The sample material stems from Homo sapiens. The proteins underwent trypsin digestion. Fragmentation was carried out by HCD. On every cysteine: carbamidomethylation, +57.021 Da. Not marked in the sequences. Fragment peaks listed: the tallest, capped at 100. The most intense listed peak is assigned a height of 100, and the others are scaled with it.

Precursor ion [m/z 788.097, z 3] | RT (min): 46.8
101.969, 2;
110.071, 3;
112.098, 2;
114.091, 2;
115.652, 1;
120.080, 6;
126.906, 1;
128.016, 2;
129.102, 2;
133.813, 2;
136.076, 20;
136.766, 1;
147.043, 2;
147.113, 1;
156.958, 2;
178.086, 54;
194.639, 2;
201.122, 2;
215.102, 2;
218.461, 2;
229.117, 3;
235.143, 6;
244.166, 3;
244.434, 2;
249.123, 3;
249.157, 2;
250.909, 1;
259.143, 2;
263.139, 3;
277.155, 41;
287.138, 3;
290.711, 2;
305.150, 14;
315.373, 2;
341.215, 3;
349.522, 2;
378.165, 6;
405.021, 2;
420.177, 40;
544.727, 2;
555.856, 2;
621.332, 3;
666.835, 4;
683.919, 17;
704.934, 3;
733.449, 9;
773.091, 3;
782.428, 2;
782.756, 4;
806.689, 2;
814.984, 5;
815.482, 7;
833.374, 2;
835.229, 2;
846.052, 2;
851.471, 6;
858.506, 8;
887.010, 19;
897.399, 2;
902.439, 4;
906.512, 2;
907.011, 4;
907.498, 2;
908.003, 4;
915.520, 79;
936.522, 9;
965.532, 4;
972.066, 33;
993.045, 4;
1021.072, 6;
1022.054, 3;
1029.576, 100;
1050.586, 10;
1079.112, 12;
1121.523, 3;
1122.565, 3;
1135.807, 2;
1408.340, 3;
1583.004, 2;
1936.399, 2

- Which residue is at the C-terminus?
  K = lysine.

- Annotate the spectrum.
  y19++ = 1029.576 | y17++ = 915.520 | a1 = 178.086 | a2 = 277.155 | b3 = 420.177 | y18++ = 972.066 | imm(Y) = 136.076 | y16++ = 887.010 | y12++ = 683.919 | b2 = 305.150 | y20++ = 1079.112 | y13++ = 733.449 | y15++ = 858.506 | y14++ 13C = 815.482 | int(YV-CO) = 235.143 | y19-NH3++ = 1021.072 | y14++ = 814.984 | parent-NH3+++ 13C = 782.756 | y17-NH3++ = 907.011 | b2-H2O = 287.138 | int(YV) = 263.139 | int(DL) = 229.117 | b8 = 897.399 | y2-NH3 = 201.122 | int(VD) = 215.102 | y17-H2O++ = 906.512 | parent-NH3+++ = 782.428 | y1-H2O = 129.102 | y1 = 147.113

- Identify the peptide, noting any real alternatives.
  (+42.01)-YVDLGGSYVGPTQNRILRLAK
Certainty: almost certain, 99%
Could also be: none found

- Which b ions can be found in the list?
  b2, b3 and b8.

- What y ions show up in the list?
  y1, y12, y13, y14, y15, y16, y17, y18, y19 and y20.

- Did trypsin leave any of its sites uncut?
  The count is 2, after R15 and R18.